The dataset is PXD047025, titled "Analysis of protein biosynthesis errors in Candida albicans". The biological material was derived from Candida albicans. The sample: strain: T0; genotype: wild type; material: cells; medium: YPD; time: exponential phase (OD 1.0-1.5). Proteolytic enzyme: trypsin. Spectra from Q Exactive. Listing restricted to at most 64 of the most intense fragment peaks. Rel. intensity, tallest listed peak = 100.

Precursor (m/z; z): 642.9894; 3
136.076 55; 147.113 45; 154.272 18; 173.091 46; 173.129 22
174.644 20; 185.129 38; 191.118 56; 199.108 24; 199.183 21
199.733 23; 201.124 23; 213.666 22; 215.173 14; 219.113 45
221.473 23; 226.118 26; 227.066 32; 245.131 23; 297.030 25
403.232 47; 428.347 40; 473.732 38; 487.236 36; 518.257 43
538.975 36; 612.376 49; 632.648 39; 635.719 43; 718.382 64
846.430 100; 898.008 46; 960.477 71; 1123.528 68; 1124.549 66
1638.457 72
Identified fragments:
mz,ion
846.430,y10
960.477,y11
1123.528,y12
718.382,y8
191.118,a2
136.076,Y immonium
403.232,y5
173.091,int. AT
147.113,y1
219.113,b2
518.257,y6
201.124,y2-NH3
Match: FATAAVDKYNGASIDGGAAK
Confidence: 0.90
Calculated mass: 1925.9483 Da; Precursor mass error: -1.0 ppm; Share of listed intensity explained: 45%; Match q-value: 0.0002; Protein match: RNA-binding protein (CAALFM_C304590WA, A0A1D8PK11); Species: Candida albicans; Stretches of unproven order: F1-A2, T3-K8, G11-A12, S13-I14, G16-A19